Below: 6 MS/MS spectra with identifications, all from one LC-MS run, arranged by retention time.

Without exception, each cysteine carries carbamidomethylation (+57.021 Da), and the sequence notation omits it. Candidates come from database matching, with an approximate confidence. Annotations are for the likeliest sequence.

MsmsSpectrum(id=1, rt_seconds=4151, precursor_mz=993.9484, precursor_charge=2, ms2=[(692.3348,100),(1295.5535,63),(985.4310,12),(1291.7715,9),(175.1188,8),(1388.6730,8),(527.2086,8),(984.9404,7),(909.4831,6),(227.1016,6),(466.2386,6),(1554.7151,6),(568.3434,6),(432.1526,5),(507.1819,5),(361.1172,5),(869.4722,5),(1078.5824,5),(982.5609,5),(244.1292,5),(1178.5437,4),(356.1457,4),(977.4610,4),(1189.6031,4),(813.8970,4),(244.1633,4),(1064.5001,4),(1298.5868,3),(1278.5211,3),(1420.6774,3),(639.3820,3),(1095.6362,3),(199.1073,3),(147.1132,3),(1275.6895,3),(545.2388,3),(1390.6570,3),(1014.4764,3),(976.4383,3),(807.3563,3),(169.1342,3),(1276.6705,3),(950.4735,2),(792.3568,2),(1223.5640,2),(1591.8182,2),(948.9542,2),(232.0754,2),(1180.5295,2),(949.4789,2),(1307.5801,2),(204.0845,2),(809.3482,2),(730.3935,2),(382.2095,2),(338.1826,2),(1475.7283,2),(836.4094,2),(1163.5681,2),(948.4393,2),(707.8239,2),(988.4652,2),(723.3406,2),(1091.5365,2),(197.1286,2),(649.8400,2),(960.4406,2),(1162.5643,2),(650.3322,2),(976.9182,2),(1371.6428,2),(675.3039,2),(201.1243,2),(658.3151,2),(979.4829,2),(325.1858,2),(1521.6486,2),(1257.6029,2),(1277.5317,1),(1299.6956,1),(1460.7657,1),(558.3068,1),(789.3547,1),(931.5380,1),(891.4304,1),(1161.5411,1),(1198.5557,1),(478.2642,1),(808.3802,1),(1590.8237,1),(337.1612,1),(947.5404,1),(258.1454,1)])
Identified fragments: {"y1": 175.1188, "y2": 338.1826, "y3": 466.2386, "y5": 692.3348, "y6": 807.3563, "y8": 977.4610, "y9": 1064.5001, "y10": 1178.5437, "y14(2+)": 813.8970, "b2": 232.0754, "b3": 361.1172, "b4": 432.1526, "b5": 545.2388, "b6": 658.3151, "b7": 809.3482, "b11": 1180.5295, "b12": 1295.5535, "b14": 1521.6486, "y5-17": 675.3039, "y6-18": 789.3547, "y8-17": 960.4406, "b12-18": 1277.5317, "b12-17": 1278.5211, "prec-18(2+)": 984.9404, "prec-17(2+)": 985.4310, "int. PE-28": 199.1073, "int. PE": 227.1016, "int. SGL": 258.1454}
Hits:
#1 CAEAILENSGLDPEQYR plus a sodium ion in place of a proton (+21.982 Da), site not determined (90%)
Observed mass: 1985.882 Da

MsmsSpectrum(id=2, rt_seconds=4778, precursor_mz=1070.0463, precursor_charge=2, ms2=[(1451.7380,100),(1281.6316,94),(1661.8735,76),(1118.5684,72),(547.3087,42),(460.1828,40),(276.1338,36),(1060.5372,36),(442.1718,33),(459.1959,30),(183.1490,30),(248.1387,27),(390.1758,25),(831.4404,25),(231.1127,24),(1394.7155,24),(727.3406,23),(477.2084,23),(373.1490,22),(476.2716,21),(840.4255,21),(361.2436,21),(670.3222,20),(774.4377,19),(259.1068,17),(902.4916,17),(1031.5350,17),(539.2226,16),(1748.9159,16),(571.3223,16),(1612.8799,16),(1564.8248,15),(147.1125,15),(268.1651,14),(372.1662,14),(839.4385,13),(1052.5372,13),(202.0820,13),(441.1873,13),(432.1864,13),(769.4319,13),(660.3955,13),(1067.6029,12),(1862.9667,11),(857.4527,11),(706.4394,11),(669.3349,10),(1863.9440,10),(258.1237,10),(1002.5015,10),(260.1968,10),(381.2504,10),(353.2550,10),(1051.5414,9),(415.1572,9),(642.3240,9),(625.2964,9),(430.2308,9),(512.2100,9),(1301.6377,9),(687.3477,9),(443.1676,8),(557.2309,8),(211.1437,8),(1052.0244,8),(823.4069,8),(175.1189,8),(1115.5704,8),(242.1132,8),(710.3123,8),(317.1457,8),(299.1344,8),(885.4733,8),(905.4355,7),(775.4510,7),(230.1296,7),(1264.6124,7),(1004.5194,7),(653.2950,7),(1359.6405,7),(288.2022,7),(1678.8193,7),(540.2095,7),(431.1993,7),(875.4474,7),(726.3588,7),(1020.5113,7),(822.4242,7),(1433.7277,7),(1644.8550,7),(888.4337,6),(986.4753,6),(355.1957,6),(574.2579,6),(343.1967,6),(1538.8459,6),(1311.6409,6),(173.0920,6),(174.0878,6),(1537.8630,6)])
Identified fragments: {"y1": 147.1125, "y2": 260.1968, "y3": 361.2436, "y4": 476.2716, "y5": 547.3087, "y6": 660.3955, "y7": 774.4377, "y8": 902.4916, "y9": 1031.5350, "y10": 1118.5684, "y11": 1281.6316, "y12": 1394.7155, "y13": 1451.7380, "y14": 1564.8248, "y15": 1661.8735, "y15(2+)": 831.4404, "y16": 1748.9159, "y17": 1862.9667, "b2": 276.1338, "b3": 390.1758, "b4": 477.2084, "b5": 574.2579, "b6": 687.3477, "b8": 857.4527, "b9": 1020.5113, "y8-17": 885.4733, "y11-17": 1264.6124, "y13-18": 1433.7277, "y15-17": 1644.8550, "b2-18": 258.1237, "b2-17": 259.1068, "b3-18": 372.1662, "b3-17": 373.1490, "b4-18": 459.1959, "b4-17": 460.1828, "b5-17": 557.2309, "b6-18": 669.3349, "b6-17": 670.3222, "b7-17": 727.3406, "b8-18": 839.4385, "b8-17": 840.4255, "b9-18": 1002.5015, "a2": 248.1387, "prec-18(2+)": 1060.5372, "int. NS-28": 174.0878, "int. PI-28": 183.1490, "int. NS": 202.0820, "int. PI": 211.1437, "int. PIG": 268.1651, "int. NSP": 299.1344, "int. SPIG": 355.1957, "int. PIGL": 381.2504}
Hits:
#1 QFNSPIGLYSEQNIADTIK as its M+1 isotope (99%)
Cleavages seen: 17 of 18; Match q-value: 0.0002; Observed mass: 2138.078 Da (M+1 peak)

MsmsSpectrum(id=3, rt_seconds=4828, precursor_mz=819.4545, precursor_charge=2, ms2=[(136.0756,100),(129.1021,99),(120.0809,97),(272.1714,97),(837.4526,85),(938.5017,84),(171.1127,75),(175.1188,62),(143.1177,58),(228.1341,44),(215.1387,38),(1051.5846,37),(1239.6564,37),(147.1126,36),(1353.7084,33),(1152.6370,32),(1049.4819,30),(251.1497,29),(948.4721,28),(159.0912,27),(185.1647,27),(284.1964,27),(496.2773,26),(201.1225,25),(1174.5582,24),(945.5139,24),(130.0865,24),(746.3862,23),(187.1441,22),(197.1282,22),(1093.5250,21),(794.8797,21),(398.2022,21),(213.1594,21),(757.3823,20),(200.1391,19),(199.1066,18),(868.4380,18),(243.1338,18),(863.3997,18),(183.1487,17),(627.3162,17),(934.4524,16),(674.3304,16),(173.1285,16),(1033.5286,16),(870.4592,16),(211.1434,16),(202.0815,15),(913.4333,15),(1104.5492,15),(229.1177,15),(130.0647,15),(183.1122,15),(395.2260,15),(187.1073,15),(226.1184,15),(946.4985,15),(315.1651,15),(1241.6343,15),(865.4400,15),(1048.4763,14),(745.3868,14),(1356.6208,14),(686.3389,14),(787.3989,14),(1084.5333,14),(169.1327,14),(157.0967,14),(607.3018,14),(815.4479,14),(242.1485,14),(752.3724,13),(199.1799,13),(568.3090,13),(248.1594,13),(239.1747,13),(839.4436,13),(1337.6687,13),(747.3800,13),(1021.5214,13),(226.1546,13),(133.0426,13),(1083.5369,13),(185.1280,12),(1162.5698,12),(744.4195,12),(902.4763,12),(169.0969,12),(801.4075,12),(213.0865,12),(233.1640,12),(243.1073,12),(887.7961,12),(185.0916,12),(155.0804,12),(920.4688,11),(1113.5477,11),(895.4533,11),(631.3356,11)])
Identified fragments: {"y1": 147.1126, "y2": 248.1594, "y3": 395.2260, "y4": 496.2773, "y5": 627.3162, "y7": 837.4526, "y8": 938.5017, "y9": 1051.5846, "y10": 1152.6370, "y11": 1239.6564, "y12": 1353.7084, "b2": 171.1127, "b3": 284.1964, "y1-18": 129.1021, "y1-17": 130.0865, "b6-18": 568.3090, "a2": 143.1177, "int. INS": 315.1651, "imm. F": 120.0809}
Hits:
#1 AVINSTITPLMTFTK as its M+1 isotope (99%)
Cleavages seen: 12 of 14; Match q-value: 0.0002; Protein match: WH1 domain-containing protein (A0A7M7G7H3); Location: 63-77; Species: Nasonia vitripennis; Observed mass: 1636.894 Da (M+1 peak)

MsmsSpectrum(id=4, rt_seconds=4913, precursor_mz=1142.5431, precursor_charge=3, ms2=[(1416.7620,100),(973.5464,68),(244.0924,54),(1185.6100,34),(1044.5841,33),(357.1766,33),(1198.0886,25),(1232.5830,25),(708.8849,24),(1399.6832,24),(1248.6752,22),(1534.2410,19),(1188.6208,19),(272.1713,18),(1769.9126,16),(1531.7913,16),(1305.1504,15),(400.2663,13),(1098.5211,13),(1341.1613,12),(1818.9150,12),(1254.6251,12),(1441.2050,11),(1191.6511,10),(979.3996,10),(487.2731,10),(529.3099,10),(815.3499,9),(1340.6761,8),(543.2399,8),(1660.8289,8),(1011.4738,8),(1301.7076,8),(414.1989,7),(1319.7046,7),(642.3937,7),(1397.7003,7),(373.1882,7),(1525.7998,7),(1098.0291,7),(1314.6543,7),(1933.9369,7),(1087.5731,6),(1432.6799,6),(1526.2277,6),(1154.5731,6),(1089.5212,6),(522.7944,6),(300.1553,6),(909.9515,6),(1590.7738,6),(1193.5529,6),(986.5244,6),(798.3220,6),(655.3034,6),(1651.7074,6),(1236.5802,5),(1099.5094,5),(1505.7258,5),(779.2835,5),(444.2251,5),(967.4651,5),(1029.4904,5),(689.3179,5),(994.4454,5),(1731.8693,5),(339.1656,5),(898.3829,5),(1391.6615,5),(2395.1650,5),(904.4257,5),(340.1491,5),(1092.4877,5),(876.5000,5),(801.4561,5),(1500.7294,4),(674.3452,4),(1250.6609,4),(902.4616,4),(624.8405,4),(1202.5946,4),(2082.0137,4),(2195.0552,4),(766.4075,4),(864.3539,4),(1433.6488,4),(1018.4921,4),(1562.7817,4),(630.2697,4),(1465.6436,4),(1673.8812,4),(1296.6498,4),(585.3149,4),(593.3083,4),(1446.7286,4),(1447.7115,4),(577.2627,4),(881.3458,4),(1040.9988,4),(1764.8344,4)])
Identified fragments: {"y2": 272.1713, "y3": 400.2663, "y4": 529.3099, "y5": 642.3937, "y7": 876.5000, "y8": 973.5464, "y8(2+)": 487.2731, "y9": 1044.5841, "y9(2+)": 522.7944, "y10": 1191.6511, "y11": 1248.6752, "y11(2+)": 624.8405, "y12": 1319.7046, "y13": 1416.7620, "y13(2+)": 708.8849, "y14": 1531.7913, "y14(2+)": 766.4075, "y15": 1660.8289, "y16": 1731.8693, "y17": 1818.9150, "y17(2+)": 909.9515, "y18": 1933.9369, "y18(2+)": 967.4651, "y19(2+)": 1040.9988, "y20": 2195.0552, "y20(2+)": 1098.0291, "y21(2+)": 1154.5731, "y22": 2395.1650, "y22(2+)": 1198.0886, "y23(2+)": 1254.6251, "y24(2+)": 1305.1504, "y25(2+)": 1340.6761, "y26(2+)": 1397.7003, "y27(2+)": 1441.2050, "y28(2+)": 1505.7258, "y29(2+)": 1534.2410, "y30(2+)": 1590.7738, "b2": 244.0924, "b3": 357.1766, "b4": 414.1989, "b5": 543.2399, "b6": 630.2697, "b8": 815.3499, "b10": 1029.4904, "y12-18": 1301.7076, "y20-17(2+)": 1089.5212, "y24-17(2+)": 1296.6498, "y27-17(2+)": 1432.6799, "b3-18": 339.1656, "b3-17": 340.1491, "b8-17": 798.3220, "b9-18": 898.3829, "b10-18": 1011.4738, "b11-18": 1098.5211, "b11-17": 1099.5094, "int. ELG": 300.1553, "int. PAGF": 373.1882, "int. PAGFA": 444.2251}
Hits:
#1 NELGESNATISLNFDSAEDPAGFAPSFIEKPR as its M+2 isotope (99%)
Cleavages seen: 28 of 31; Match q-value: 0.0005; Observed mass: 3424.607 Da (M+2 peak)

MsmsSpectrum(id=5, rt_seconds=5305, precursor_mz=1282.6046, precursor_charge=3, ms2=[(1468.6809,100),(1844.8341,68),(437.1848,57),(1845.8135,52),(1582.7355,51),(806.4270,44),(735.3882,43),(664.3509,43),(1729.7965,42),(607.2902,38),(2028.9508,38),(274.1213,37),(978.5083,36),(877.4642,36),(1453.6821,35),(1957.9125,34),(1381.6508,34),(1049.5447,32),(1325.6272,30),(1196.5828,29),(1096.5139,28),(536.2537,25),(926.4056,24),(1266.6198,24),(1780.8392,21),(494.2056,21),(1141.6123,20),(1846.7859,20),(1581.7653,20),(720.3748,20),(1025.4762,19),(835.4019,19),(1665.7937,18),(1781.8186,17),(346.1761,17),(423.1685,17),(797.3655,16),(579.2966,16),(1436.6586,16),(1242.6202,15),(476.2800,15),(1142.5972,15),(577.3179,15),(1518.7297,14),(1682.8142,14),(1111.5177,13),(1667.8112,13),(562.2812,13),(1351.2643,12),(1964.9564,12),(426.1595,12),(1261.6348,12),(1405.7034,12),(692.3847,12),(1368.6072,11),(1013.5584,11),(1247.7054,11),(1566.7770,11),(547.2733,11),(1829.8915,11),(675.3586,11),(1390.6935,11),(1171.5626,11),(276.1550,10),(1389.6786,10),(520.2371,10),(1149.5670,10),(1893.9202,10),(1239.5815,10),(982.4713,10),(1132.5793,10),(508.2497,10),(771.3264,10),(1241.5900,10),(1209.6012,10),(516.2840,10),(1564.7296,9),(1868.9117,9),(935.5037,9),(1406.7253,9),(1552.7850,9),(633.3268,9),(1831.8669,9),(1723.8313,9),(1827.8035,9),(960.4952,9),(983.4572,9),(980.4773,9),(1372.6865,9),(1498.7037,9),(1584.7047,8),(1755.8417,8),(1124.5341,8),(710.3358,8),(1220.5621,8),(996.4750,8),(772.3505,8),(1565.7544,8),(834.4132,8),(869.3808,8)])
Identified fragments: {"y2": 276.1550, "y5": 547.2733, "y6": 710.3358, "y7": 797.3655, "y8": 926.4056, "y9": 1025.4762, "y10": 1096.5139, "y11": 1209.6012, "y12": 1266.6198, "y13": 1381.6508, "y14": 1468.6809, "y15": 1581.7653, "y16": 1682.8142, "b9": 1013.5584, "b10": 1141.6123, "b13": 1552.7850, "b14": 1667.8112, "b14(2+)": 834.4132, "y15-17": 1564.7296, "y16-17": 1665.7937, "b16-18(2+)": 980.4773, "b19-17(2+)": 1124.5341}
Hits:
#1 IESVEVDKLQTYFDYFDATISN(deam)GLAVESYAEAEK (99%)
Cleavages seen: 17 of 33; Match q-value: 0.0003; Protein match: Uncharacterized protein (100118565, A0A7M6UW47); Location: 451-484; Species: Nasonia vitripennis; Observed mass: 3844.792 Da

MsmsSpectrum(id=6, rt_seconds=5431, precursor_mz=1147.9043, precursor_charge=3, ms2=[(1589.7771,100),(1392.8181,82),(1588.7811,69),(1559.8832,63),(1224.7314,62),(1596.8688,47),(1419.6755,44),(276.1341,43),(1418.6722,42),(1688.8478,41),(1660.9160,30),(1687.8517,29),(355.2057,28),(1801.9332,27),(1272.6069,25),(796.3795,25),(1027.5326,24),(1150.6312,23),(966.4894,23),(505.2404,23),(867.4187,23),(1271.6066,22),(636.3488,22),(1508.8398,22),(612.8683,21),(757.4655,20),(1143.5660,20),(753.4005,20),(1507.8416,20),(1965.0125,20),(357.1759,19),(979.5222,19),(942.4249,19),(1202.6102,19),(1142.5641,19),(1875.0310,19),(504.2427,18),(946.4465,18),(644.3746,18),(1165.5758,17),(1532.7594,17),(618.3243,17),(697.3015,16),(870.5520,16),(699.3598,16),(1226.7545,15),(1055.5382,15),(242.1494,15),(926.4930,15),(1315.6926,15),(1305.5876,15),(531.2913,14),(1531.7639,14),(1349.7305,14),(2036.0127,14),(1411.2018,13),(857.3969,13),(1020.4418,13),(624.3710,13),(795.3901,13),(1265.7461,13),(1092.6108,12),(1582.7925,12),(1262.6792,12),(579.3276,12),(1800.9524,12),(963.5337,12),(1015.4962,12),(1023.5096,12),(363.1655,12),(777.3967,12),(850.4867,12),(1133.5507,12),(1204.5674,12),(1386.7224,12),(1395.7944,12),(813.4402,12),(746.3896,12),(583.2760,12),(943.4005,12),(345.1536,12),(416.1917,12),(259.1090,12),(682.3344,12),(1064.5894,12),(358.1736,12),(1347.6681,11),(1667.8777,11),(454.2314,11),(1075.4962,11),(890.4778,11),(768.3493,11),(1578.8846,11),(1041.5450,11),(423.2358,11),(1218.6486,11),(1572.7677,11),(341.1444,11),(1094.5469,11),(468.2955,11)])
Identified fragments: {"y4": 531.2913, "y5": 644.3746, "y6": 757.4655, "y7": 870.5520, "y11": 1224.7314, "y11(2+)": 612.8683, "y13": 1392.8181, "y14": 1507.8416, "y15": 1578.8846, "b3": 357.1759, "b4": 504.2427, "y14 isotope": 1508.8398}
Hits:
#1 DIQFLDDCVGPAVEAACADPAPGSIILLENLR as its M+2 isotope (90%)
Cleavages seen: 10 of 31; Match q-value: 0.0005; Protein match: Phosphoglycerate kinase (A0A7M7LML8); Location: 143-174; Species: Nasonia vitripennis; Observed mass: 3440.691 Da (M+2 peak)

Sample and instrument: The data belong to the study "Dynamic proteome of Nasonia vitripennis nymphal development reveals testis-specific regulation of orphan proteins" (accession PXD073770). The sample analysed here came from Nasonia vitripennis. Proteomic profiling of heads, legs and testes of Nasonia vitripennis males across four successive pupal stages (white, red-eyed white, bicolor, black nymph), with a focus on testis differentiation. Each tissue and stage was sampled as three independent pools of 64 wasps. Cleaved with trypsin. The experiment used Q Exactive HF as its mass spectrometer.